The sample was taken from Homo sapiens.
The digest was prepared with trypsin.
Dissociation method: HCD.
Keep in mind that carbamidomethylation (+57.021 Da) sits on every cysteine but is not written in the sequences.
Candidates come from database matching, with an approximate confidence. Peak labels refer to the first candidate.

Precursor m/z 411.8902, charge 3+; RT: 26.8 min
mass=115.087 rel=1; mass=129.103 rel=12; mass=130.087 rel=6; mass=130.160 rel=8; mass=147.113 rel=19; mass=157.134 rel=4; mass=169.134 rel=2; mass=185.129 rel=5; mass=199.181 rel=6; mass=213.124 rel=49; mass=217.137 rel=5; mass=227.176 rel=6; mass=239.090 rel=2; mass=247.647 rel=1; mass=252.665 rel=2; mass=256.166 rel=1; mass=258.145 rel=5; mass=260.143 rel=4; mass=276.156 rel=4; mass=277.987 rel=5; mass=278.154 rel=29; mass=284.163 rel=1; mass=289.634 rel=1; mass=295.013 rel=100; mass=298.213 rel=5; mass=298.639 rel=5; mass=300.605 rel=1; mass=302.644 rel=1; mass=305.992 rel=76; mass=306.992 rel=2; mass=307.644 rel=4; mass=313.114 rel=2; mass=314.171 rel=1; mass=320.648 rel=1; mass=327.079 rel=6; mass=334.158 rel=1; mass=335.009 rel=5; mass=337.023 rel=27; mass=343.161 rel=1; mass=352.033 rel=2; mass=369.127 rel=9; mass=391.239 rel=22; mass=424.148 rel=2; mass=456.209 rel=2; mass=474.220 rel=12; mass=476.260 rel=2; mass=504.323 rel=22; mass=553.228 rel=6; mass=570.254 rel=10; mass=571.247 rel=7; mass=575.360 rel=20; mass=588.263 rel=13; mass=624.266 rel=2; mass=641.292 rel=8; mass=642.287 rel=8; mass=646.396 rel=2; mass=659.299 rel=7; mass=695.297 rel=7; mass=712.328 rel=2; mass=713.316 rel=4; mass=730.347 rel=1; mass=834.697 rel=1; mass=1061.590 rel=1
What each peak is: y1-H2O 129.103; y1-NH3 130.087; y1 147.113; y4 2+ 252.665; internal AAI 256.166; b2 258.145; y2-H2O 260.143; y2 278.154; internal AII 298.213; y3 391.239; b4-H2O 456.209; b4 474.220; y4 504.323; b5-H2O 570.254; y5 575.360; b5 588.263; b6-H2O 641.292; y6 646.396; b6 659.299; b7-H2O 712.328; b7-NH3 713.316
Leading candidate: KETDNAAIIMK
How sure: 0.70
Alternatives: KETN[+0.9840]NAAIIMK 0.20
The evidence is split between these peptides.
Measured neutral mass: 1232.649 Da